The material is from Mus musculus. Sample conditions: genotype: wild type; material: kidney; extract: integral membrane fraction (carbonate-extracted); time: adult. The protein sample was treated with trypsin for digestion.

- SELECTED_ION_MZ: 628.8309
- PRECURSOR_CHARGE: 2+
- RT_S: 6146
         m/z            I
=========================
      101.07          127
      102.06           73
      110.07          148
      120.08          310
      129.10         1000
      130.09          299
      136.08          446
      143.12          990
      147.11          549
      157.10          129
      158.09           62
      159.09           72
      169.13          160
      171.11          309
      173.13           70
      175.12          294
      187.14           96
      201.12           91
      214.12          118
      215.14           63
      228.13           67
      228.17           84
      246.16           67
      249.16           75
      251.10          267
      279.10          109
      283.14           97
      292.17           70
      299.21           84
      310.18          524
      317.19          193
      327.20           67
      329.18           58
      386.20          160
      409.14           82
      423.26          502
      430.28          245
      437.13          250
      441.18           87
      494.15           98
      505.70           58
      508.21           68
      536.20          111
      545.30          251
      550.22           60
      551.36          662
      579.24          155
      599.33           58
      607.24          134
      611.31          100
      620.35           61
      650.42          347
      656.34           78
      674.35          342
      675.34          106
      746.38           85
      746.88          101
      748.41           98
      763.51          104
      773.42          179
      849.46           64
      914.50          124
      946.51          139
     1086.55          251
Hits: {"GLGDC(+47.98)LVKIYK": "90%"}
Modified residues: trioxidation on C5; Theoretical neutral mass: 1255.6482 Da; Precursor mass error: -0.8 ppm; Share of listed intensity explained: 56%; Bond coverage: 9 of 10; Protein match: ADP/ATP translocase 2 (Slc25a5, P51881); Order not fixed by the main ion series: G1-L2
Matched peaks: 147.11 [y1 +K]; 310.18 [y2 +Y]; 423.26 [y3 +I]; 551.36 [y4 +K]; 650.42 [y5 +V]; 763.51 [y6 +L]; 914.50 [y7 +C(+47.98)]; 1086.55 [y9 +GD]; 171.11 [b2 +GL]; 228.13 [b3 +G]; 494.15 [b5 +DC(+47.98)]; 607.24 [b6 +L]; 129.10 [y1-18]; 130.09 [y1-17]; 292.17 [y2-18]; 143.12 [a2]; 579.24 [a6]; 228.17 [internal VK]; 437.13 [internal LGDC(+47.98)]; 136.08 [immonium Y]